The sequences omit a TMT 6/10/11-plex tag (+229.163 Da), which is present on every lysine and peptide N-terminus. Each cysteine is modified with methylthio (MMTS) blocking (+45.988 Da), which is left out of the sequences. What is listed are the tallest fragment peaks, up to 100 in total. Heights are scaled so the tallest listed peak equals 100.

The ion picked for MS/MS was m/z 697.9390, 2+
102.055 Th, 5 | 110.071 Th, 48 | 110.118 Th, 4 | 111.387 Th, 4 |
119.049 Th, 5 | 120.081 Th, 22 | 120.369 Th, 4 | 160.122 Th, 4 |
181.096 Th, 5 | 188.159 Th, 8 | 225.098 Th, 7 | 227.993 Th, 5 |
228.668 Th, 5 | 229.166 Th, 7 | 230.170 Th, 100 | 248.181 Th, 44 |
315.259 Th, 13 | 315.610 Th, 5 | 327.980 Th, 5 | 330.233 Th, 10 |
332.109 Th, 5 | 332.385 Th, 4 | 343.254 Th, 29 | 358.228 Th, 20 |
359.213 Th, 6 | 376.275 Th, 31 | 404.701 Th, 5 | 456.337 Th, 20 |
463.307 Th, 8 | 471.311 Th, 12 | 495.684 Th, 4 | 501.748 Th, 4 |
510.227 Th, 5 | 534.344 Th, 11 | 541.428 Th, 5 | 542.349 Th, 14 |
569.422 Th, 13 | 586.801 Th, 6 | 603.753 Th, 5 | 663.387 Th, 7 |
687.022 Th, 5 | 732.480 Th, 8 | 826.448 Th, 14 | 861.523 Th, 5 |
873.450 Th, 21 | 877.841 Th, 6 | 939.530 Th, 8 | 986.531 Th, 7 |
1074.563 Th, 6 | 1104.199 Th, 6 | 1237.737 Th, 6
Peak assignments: 376.275 = y1+ +K | 463.307 = y2+ +S | 534.344 = y3+ +A | 663.387 = y4+ +E | 826.448 = y5+ +Y | 939.530 = y6+ +I | 343.254 = b1+ +L | 456.337 = b2+ +L | 569.422 = b3+ +I | 732.480 = b4+ +Y | 861.523 = b5+ +E | 315.259 = a1+ | 541.428 = a3+ | 102.055 = Imm-E | 230.170 = intact tag
ID: LLIYEASK (99%)
Mods: only the fixed ones | Mass error: +3.4 ppm | Share of listed intensity explained: 45% | Bonds covered: 7 of 7

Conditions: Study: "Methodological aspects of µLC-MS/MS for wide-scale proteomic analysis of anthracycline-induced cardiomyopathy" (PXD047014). The biological source of the sample is Oryctolagus cuniculus. Sample details: strain: New Zealand White; material: left ventricular myocardium; tmt channels: daunorubicin-treated and saline control, 3 animals each. Digested with trypsin. Instrument: Q Exactive; fragmentation: HCD.